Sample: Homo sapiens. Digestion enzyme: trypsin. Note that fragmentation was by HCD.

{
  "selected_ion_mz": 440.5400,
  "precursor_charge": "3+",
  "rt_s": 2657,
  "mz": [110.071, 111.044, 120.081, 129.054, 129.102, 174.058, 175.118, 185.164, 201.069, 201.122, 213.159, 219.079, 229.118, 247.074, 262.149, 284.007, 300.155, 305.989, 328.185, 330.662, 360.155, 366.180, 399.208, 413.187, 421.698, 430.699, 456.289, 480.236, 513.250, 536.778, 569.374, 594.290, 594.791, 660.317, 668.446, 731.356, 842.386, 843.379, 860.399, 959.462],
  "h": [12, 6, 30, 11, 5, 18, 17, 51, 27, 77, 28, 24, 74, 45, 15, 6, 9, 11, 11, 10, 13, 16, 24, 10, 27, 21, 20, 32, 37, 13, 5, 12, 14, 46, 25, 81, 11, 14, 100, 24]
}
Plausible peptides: {"MDLVEAFNHSR via the M+1 peak": "90%"}
Modified residues: none
Calculated monoisotopic mass: 1317.6136 Da
Explained intensity: 85%
Protein match: Transcription termination factor 2 (TTF2, Q9UNY4)
Protein positions: 1049-1059
Organism: Homo sapiens
Neutral mass: 1318.598 Da (M+1 peak)
Order taken from the database: none
Annotated peaks:
175.118	y1
262.149	y2
399.208	y3
513.250	y4
660.317	y5
330.662	y5 2+
731.356	y6
366.180	y6 2+
860.399	y7
430.699	y7 2+
959.462	y8
480.236	y8 2+
536.778	y9 2+
594.290	y10 2+
247.074	b2
360.155	b3
842.386	y7-H2O
421.698	y7-H2O 2+
219.079	a2
185.164	internal LV-CO
201.122	internal DL-CO
213.159	internal LV
229.118	internal DL
300.155	internal VEA
328.185	internal DLV
110.071	immonium H
120.081	immonium F
594.791	y10 2+ M+1